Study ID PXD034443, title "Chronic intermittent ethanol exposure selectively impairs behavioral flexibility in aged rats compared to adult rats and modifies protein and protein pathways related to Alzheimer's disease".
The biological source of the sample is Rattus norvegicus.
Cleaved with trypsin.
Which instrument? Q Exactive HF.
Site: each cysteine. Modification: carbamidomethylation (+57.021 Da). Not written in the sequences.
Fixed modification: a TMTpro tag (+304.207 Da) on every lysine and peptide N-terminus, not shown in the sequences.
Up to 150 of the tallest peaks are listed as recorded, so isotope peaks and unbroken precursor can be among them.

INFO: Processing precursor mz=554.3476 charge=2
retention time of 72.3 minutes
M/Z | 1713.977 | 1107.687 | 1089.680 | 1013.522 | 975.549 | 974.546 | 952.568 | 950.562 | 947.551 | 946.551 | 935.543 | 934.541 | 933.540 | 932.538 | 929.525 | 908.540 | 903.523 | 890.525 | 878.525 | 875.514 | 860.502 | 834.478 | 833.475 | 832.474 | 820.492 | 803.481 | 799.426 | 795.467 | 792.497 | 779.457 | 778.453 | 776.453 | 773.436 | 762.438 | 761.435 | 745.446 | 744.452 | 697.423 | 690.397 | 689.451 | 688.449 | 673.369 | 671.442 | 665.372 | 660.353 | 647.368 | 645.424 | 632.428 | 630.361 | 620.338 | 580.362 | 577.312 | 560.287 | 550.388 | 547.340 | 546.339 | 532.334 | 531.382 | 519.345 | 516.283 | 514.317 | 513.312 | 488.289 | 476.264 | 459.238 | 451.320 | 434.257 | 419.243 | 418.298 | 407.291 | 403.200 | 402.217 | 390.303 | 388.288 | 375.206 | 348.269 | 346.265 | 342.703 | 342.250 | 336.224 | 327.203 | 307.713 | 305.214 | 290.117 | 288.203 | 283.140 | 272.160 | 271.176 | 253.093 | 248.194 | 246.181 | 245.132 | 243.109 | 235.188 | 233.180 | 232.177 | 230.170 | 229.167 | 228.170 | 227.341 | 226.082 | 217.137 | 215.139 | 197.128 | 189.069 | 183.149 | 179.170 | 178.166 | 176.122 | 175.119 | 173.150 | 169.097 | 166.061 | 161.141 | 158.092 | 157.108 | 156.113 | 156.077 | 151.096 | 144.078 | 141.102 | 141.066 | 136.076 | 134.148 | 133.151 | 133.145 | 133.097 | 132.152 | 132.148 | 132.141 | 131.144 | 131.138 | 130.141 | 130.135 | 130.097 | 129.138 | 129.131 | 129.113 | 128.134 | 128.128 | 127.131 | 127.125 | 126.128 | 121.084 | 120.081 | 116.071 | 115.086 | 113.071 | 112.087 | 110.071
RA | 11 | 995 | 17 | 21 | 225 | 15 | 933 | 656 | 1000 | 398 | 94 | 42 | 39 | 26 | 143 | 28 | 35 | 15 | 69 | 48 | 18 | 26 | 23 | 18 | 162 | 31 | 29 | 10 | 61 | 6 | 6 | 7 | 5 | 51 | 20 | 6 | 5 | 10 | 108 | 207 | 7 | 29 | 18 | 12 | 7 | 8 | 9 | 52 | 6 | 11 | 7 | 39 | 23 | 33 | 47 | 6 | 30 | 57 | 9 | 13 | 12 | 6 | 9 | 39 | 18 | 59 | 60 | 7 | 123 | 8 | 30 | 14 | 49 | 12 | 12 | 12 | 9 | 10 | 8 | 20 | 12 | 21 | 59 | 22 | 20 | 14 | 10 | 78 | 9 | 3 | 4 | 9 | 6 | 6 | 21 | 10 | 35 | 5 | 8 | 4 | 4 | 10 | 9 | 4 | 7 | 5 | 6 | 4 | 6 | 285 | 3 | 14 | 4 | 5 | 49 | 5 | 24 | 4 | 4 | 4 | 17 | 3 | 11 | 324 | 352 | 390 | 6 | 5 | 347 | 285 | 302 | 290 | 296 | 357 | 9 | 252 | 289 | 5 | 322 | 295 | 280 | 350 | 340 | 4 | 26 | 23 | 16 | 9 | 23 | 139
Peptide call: ILTGMLR
Confidence in the match: almost certain
Modifications: only the fixed ones
Formula: C43[13C]7H91N11[15N]2O12S
Calculated monoisotopic mass: 1106.6806 Da
Error: +0.0 ppm
Matched intensity: 60%
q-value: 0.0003
Organism: Rattus norvegicus
Measured neutral mass: 1106.681 Da
Assignments: R-NH3 immonium at 112.09; reporter at 126.13; reporter at 127.13; reporter at 127.13; reporter at 128.13; reporter at 128.13; R immonium at 129.11; reporter at 129.13; reporter at 129.14; reporter at 130.14; reporter at 130.14; reporter at 131.14; reporter at 131.14; reporter at 132.14; reporter at 132.15; reporter at 132.15; reporter at 133.15; reporter at 133.15; reporter at 134.15; y1-H2O at 157.11; y1-NH3 at 158.09; y1 at 175.12; y1 isotope at 176.12; y2-NH3 at 271.18; y2 at 288.20; tag ion at 305.21; a1 at 390.30; y3-NH3 at 402.22; b1 at 418.30; y3 at 419.24; y4-NH3 at 459.24; y4 at 476.26; b2 at 531.38; y5-NH3 at 560.29; y5 at 577.31; b3 at 632.43; b4-H2O at 671.44; y6-NH3 at 673.37; b4 at 689.45; y6 at 690.40; a5 at 792.50; b5 at 820.49; parent at 1107.69